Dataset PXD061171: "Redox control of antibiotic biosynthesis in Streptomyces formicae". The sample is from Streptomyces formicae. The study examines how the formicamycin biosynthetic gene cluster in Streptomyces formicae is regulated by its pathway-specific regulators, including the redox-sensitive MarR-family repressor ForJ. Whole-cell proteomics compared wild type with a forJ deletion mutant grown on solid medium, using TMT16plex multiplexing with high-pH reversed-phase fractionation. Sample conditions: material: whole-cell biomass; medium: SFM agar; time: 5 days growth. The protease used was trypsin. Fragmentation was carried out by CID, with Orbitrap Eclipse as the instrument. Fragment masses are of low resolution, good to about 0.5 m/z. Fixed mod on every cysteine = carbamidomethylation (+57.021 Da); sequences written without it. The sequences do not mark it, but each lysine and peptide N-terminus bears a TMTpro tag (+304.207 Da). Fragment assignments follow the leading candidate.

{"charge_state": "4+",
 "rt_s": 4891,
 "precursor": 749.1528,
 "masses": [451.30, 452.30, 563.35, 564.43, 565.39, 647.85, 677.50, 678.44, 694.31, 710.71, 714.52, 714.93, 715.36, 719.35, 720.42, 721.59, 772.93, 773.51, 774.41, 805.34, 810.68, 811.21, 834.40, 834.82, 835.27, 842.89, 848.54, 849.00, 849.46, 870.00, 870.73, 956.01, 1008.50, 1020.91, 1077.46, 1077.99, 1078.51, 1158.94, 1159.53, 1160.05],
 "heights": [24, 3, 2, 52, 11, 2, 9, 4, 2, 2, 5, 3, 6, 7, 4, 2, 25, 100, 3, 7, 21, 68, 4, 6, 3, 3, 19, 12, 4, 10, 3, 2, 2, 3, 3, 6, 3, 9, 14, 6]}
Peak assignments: 451.30 [y1 +K]; 564.43 [y2 +L]; 677.50 [y3 +I]; 834.40 [b13++]; 870.00 [b14++ +A]; 956.01 [b16++ +GD]; 1077.46 [b18++ +EN]; 1159.53 [b19++ +Y]; 452.30 [y1 13C]; 565.39 [y2 13C]; 678.44 [y3 13C]
Proposed sequence: LAGVPEIEACHSVAGDENYILK (0.90)
Modified residues: only the fixed ones | Elemental formula: C120[13C]14H215N29[15N]4O41S | Calculated mass: 2992.5825 Da | Precursor error: -0.1 ppm | Intensity explained: 29% | Measured neutral mass: 2992.582 Da | Order taken from the database: L1-V13, G15-D16, E17-N18